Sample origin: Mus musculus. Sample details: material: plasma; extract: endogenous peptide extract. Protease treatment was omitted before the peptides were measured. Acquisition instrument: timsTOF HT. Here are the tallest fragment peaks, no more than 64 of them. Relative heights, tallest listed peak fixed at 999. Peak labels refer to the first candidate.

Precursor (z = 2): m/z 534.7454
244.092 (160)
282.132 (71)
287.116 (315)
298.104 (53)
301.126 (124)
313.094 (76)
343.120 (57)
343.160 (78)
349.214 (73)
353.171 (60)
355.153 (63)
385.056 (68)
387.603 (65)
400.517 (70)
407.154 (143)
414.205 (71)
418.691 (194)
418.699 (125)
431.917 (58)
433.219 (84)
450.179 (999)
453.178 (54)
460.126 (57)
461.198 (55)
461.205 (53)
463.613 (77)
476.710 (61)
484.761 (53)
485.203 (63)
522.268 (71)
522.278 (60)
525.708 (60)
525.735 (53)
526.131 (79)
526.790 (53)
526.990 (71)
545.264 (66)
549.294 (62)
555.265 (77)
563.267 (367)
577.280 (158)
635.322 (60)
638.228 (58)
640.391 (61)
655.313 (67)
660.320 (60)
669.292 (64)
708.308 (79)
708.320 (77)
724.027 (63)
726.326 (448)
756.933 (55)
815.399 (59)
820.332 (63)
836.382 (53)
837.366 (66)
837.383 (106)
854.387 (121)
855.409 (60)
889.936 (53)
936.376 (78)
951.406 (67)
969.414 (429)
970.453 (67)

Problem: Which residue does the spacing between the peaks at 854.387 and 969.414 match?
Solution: Delta = 115.027; match: aspartate (D) (residue mass 115.027).

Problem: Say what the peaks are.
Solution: 287.116 (y2) | 450.179 (y3) | 563.267 (y4) | 282.132 (y4 2+) | 726.326 (y5) | 854.387 (y6) | 969.414 (y7) | 485.203 (y7 2+) | 343.160 (b3) | 837.366 (y6-NH3) | 951.406 (y7-H2O) | 525.735 (parent-H2O 2+) | 244.092 (int(DQ)) | 301.126 (int(YH)) | 407.154 (int(DQY))

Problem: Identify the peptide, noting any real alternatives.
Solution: VDQYLYHM
Probability correct: 99%